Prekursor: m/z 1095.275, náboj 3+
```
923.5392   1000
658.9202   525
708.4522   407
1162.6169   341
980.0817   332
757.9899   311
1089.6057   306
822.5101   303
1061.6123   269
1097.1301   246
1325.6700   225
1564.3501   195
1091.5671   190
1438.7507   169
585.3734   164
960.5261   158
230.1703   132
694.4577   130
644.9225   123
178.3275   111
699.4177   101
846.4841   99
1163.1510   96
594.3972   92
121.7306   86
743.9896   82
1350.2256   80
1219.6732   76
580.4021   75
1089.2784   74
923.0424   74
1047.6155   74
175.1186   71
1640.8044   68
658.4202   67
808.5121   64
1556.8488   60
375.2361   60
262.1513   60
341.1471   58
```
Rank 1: (tmt)-K(tmt)K(tmt)GWEVVESDLYAMNFNPIISR, probability 99%
Modified residues: a TMT 6/10/11-plex tag on the N-terminus, a TMT 6/10/11-plex tag on K1 and a TMT 6/10/11-plex tag on K2; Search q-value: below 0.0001; Source protein: NAD(P)H dehydrogenase [quinone] 1 (NQO1, P15559); Precursor neutral mass: 3282.803 Da
Peak identities:
175.1186 y1
230.1703 tag ion
262.1513 y2
375.2361 y3
585.3734 y5
594.3972 b4²⁺
658.9202 b5²⁺
699.4177 y6
708.4522 b6²⁺
757.9899 b7²⁺
822.5101 b8²⁺
846.4841 y7
923.5392 b10²⁺
960.5261 y8
980.0817 b11²⁺
1061.6123 b12²⁺
1089.2784 p-H2O³⁺
1089.6057 p-NH3³⁺
1091.5671 y9
1097.1301 b13²⁺
1219.6732 b15²⁺
1325.6700 y11
1350.2256 b17²⁺
1438.7507 y12
1640.8044 y14

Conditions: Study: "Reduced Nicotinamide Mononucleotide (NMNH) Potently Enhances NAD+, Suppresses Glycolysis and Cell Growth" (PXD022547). Sampled organism(s): Homo sapiens. Proteins were cut into peptides with trypsin. MS2 spectra: HCD, acquired on Orbitrap Fusion Lumos.